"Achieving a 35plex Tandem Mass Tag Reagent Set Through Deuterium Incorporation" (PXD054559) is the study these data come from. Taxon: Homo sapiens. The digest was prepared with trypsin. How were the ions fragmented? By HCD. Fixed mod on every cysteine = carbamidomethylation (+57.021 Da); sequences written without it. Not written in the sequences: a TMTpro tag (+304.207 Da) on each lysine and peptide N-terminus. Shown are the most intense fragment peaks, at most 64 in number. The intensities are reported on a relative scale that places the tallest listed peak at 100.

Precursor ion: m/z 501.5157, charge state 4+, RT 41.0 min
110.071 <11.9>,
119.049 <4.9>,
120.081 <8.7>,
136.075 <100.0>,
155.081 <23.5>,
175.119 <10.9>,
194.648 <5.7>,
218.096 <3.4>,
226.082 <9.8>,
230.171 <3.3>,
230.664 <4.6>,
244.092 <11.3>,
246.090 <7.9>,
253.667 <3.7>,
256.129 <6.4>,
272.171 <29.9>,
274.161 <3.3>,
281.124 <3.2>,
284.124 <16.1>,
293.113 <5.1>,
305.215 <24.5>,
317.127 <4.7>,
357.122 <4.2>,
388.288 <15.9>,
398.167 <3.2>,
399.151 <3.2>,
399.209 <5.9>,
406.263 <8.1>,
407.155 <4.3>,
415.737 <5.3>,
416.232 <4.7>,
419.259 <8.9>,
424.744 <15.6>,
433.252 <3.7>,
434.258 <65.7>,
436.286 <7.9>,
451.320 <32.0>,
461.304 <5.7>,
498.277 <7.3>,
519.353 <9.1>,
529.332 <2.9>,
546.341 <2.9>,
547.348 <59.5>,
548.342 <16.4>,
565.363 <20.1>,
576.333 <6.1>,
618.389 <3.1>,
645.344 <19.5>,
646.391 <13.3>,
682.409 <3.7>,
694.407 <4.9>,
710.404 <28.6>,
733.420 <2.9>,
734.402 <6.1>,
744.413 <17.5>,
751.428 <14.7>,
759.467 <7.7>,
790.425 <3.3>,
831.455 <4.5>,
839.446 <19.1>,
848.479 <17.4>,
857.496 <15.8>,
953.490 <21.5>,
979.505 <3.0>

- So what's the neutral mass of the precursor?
  2002.034 Da, found by subtracting 1.00728 from the m/z and multiplying the difference by 4.

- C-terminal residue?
  That is lysine (K).

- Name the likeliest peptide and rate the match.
  * EIYENMAPGENK	confident, 99%

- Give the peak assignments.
    451.320 y1
  565.363 y2
  694.407 y3
  751.428 y4
  848.479 y5
  424.744 y5^2+
  434.258 b1
  710.404 b3
  839.446 b4
  953.490 b5
  548.342 y2-NH3
  733.420 y4-H2O
  734.402 y4-NH3
  831.455 y5-NH3
  415.737 y5-H2O^2+
  416.232 y5-NH3^2+
  529.332 b2-H2O
  406.263 a1
  682.409 a3
  155.081 internal-PG
  218.096 internal-NM-CO
  226.082 internal-EN-H2O
  244.092 internal-EN
  246.090 internal-NM
  284.124 internal-PGE
  293.113 internal-YE
  317.127 internal-NMA
  398.167 internal-PGEN
  407.155 internal-YEN
  136.075 immonium Y
  305.215 cleaved tag

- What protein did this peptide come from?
  26S proteasome non-ATPase regulatory subunit 2 (PSMD2, Q13200), residues 108 to 119.

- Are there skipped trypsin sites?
  Count: 0.

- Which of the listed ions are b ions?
  b1, b3, b4 and b5.

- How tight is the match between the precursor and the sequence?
  From the calculated m/z, 501.5154, an error of +0.5 ppm follows.